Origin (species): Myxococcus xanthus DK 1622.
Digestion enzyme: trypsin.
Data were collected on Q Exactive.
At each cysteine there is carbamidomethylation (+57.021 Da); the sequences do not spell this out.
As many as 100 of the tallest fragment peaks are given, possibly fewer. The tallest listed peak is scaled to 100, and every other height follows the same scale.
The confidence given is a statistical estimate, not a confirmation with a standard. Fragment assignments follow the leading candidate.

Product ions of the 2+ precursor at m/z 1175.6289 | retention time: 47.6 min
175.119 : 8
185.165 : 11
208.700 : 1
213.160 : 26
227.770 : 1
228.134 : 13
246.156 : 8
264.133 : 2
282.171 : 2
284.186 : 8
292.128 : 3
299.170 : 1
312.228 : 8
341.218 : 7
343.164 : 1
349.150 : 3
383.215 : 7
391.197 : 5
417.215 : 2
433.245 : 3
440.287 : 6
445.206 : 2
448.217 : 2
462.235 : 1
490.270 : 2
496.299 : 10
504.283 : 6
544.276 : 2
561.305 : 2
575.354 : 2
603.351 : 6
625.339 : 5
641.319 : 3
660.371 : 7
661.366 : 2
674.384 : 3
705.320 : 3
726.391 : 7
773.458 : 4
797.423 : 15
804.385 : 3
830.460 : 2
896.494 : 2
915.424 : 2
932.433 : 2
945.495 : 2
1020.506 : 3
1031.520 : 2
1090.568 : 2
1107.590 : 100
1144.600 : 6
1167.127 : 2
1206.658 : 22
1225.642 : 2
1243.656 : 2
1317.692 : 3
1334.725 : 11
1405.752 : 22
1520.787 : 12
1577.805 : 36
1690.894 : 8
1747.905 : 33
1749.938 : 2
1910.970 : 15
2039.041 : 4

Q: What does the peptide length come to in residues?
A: 22 residues long.

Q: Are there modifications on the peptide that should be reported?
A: No, none.

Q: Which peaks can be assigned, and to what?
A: 175.119: y1, 246.156: y2, 383.215: y3, 496.299: y4, 625.339: y5, 726.391: y6, 797.423: y7, 896.494: y8, 1107.590: y10, 1206.658: y11, 1334.725: y12, 1405.752: y13, 1520.787: y14, 1577.805: y15, 1690.894: y16, 1747.905: y17, 1910.970: y18, 2039.041: y19, 213.160: b2, 312.228: b3, 440.287: b4, 603.351: b5, 660.371: b6, 773.458: b7, 945.495: b9, 1144.600: b11, 1090.568: y10-17, 1317.692: y12-17, 185.165: a2, 575.354: a5, 228.134: int(VQ), 264.133: int(QY-28), 292.128: int(QY), 299.170: int(AQV), 341.218: int(LVQ), 349.150: int(QYG), 391.197: int(VQY), 448.217: int(VQYG), 462.235: int(QYGL), 504.283: int(LVQY)

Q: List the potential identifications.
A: VLVQYGLGDAQVPNVATELHAR
Estimated probability: 99%